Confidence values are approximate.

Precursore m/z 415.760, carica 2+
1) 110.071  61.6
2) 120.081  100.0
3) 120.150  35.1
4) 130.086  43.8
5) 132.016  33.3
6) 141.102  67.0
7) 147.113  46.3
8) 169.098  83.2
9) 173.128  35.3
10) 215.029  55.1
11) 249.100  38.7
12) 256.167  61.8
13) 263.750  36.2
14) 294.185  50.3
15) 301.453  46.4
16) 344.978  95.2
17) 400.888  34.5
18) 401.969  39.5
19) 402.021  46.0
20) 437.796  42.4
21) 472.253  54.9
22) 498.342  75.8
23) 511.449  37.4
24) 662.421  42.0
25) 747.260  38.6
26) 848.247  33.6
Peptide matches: {"PALAALFK": 0.90}
Modifications: none; Molecular formula: C41H67N9O9; Monoisotopic mass: 829.5062 Da; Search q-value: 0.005; Neutral mass: 829.505 Da
Identified fragments: imm F at 120.081, y1-NH3 at 130.086, a2 at 141.102, y1 at 147.113, b2 at 169.098, internal ALA at 256.167, y2 at 294.185, y6 at 662.421

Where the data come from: organism=Sus scrofa domesticus. Enzyme: trypsin. Fragmentation by HCD; spectra measured on Q Exactive HF.